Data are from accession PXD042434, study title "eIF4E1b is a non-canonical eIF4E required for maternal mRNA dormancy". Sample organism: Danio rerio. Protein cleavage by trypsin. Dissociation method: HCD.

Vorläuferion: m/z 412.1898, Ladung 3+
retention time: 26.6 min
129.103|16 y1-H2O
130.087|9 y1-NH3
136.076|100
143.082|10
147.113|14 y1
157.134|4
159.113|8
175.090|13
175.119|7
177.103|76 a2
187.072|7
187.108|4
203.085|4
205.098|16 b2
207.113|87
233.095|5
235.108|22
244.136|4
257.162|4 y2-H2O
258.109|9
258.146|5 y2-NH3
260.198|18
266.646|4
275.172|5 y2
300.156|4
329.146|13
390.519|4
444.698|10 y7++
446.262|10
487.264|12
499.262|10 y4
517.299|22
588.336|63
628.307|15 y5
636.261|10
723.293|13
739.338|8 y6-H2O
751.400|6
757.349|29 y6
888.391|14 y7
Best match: GFAAMEESHQK
Chance of being right: 0.99
Calculated mass: 1233.5448 Da
Error: +2.2 ppm
Intensity explained: 33%
Cleavages seen: 7 of 10
Protein: Myosin phosphatase Rho-interacting protein isoform X1 (mprip, A0AC58GWG1)
Position in protein: 1465-1475
Neutral mass: 1233.548 Da
Stretches of unproven order: G1-F2, S8-H9